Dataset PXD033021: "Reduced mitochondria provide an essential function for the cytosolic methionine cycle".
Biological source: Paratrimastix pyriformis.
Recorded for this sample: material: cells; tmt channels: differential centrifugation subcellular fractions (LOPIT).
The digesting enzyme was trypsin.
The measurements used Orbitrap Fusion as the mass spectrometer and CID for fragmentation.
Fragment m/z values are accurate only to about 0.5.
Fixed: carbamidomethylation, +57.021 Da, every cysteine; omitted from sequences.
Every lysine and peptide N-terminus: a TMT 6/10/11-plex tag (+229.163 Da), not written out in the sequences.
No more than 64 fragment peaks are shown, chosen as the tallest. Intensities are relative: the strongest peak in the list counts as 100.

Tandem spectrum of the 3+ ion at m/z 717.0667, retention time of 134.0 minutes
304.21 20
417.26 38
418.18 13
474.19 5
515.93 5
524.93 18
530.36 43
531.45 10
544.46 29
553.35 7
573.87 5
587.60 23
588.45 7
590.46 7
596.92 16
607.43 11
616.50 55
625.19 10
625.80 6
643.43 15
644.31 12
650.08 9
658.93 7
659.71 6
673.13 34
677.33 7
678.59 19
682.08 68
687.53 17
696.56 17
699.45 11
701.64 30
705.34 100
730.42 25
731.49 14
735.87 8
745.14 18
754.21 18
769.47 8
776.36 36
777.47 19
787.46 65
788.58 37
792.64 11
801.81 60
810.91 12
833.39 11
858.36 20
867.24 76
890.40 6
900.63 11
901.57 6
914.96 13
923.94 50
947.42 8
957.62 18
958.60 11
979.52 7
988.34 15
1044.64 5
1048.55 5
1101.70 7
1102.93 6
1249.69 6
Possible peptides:
1. VFNSVGGGTGSGLGSLLLER, 99%
Mods: only the fixed ones; Formula: C91[13C]4H158N25[15N]O30; Calculated mass: 2148.1742 Da; Mass error: +1.9 ppm; Intensity explained: 72%; Bonds covered: 17 of 19; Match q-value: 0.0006; From protein: Tubulin alpha chain (PAPYR_3322, A0ABQ8UMB2); Residues: 137-156; Organism: Paratrimastix pyriformis; Neutral mass: 2148.178 Da; Cleavage: one end was not made by the enzyme; Residues whose order the peaks leave open: V1-N3
Annotation: 304.21 y2, 417.26 y3, 418.18 y3 iso1, 524.93 b9 2+, 530.36 y4, 531.45 y4 iso1, 544.46 b10-H2O 2+, 553.35 b10 2+, 590.46 b3, 596.92 b11 2+, 616.50 b12-H2O 2+, 625.19 b12 2+, 643.43 y5, 650.08 y14-H2O 2+, 658.93 y14 2+, 673.13 b13-H2O 2+, 677.33 b4, 678.59 y15-H2O 2+, 682.08 b13 2+, 687.53 y15 2+, 730.42 y6, 731.49 y6 iso1, 745.14 b15-H2O 2+, 754.21 b15 2+, 769.47 y7-H2O, 776.36 b5, 777.47 b5 iso1, 787.46 y7, 788.58 y7 iso1, 810.91 b16 2+, 833.39 b6, 867.24 b17 2+, 890.40 b7, 900.63 y8, 901.57 y8 iso1, 923.94 b18 2+, 947.42 b8, 957.62 y9, 958.60 y9 iso1, 988.34 b19 2+, 1044.64 y10, 1048.55 b9, 1101.70 y11, 1249.69 b12